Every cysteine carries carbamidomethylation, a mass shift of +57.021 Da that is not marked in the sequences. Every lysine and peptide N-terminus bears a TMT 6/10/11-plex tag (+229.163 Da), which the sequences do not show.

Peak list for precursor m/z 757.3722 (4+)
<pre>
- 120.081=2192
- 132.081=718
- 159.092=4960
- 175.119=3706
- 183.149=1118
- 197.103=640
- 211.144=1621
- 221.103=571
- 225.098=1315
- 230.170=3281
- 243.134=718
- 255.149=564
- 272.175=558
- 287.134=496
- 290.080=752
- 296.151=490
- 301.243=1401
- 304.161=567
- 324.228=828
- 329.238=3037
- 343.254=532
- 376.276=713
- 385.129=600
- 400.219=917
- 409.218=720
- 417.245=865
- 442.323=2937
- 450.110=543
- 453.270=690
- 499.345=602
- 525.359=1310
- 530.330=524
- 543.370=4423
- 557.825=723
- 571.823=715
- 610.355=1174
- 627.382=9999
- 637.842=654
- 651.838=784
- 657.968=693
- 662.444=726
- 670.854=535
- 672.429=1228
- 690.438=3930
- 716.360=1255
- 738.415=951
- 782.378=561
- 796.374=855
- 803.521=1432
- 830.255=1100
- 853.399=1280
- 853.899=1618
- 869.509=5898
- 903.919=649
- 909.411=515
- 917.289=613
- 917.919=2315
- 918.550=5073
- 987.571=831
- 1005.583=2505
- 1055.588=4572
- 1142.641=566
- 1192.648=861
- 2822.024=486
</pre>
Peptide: VLTFLDSHCECNEHWLEPLLER - 99%
Formula: C131[13C]4H205N34[15N]O40S2
Monoisotopic mass: 3025.4629 Da
Bond coverage: 20 of 21
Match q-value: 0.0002
Taxon: Homo sapiens
Observed mass: 3025.460 Da
Order taken from the database: L16-E17
What each peak is:
<pre>
- 120.081=2192 imm. F
- 132.081=718 none
- 159.092=4960 imm. W
- 175.119=3706 y1
- 183.149=1118 int PL-CO
- 197.103=640 int SH-CO
- 211.144=1621 int PL
- 221.103=571 none
- 225.098=1315 int SH
- 230.170=3281 whole tag
- 243.134=718 int LE
- 255.149=564 none
- 272.175=558 none
- 287.134=496 y2-NH3
- 290.080=752 int CE
- 296.151=490 none
- 301.243=1401 a1
- 304.161=567 y2
- 324.228=828 int PLL
- 329.238=3037 b1
- 343.254=532 none
- 376.276=713 none
- 385.129=600 int SHC
- 400.219=917 y3-NH3
- 409.218=720 none
- 417.245=865 y3
- 442.323=2937 b2
- 450.110=543 int CEC
- 453.270=690 int LEPL
- 499.345=602 none
- 525.359=1310 b3-H2O
- 530.330=524 y4
- 543.370=4423 b3
- 557.825=723 none
- 571.823=715 b8²⁺
- 610.355=1174 y5-NH3
- 627.382=9999 y5
- 637.842=654 none
- 651.838=784 b9²⁺
- 657.968=693 b14³⁺
- 662.444=726 a4
- 670.854=535 none
- 672.429=1228 b4-H2O
- 690.438=3930 b4
- 716.360=1255 b10²⁺
- 738.415=951 y6-H2O
- 782.378=561 none
- 796.374=855 b11²⁺
- 803.521=1432 b5
- 830.255=1100 none
- 853.399=1280 b12²⁺
- 853.899=1618 y13-H2O²⁺
- 869.509=5898 y7
- 903.919=649 none
- 909.411=515 b13-NH3²⁺
- 917.289=613 none
- 917.919=2315 b13²⁺
- 918.550=5073 b6
- 987.571=831 b7-H2O
- 1005.583=2505 b7
- 1055.588=4572 y8
- 1142.641=566 b8
- 1192.648=861 y9
- 2822.024=486 none
</pre>

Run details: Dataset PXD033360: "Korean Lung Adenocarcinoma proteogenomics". The sample derives from Homo sapiens. The sample: material: lung tissue; clinical group: never-smoker lung adenocarcinoma without EGFR or ALK alteration; extract: tryptic peptides, high-pH reversed-phase fraction, global proteome; fraction: 21. Digestion was done with trypsin. MS/MS on Q Exactive, fragmentation by HCD.